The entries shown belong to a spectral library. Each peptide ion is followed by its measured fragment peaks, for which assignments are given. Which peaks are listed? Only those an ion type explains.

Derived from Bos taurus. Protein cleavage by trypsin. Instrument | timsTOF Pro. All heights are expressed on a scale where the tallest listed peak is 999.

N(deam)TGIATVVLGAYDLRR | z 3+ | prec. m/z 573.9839
217.086	22	b2
256.094	54	b3-H2O
274.107	37	b3
369.181	23	b4-H2O
425.722	14	y7 2+
440.218	20	b5-H2O
482.269	17	y8 2+
531.806	91	y9 2+
567.982	68	prec-H2O 3+
581.338	49	y10 2+
631.863	413	y11 2+
658.377	26	y12-H2O 2+
667.385	999	y12 2+
705.366	25	y5-NH3
723.922	119	y13 2+
743.432	37	y14-H2O 2+
752.435	552	y14 2+
850.447	21	y7
Certainty: strong, 95%

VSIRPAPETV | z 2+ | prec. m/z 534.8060
328.153	33	internal-PET
425.747	47	b8 2+
427.223	111	y4-H2O
445.232	105	y4
456.295	134	b4
476.267	192	b9 2+
525.801	289	prec-H2O 2+
595.309	35	y6-H2O
596.388	94	a6
613.316	76	y6
624.382	664	b6
751.404	91	y7-H2O
822.482	87	a8
850.477	999	b8
882.509	131	y8
933.524	57	b9-H2O
951.527	351	b9
969.539	33	y9
Certainty: very strong, 99%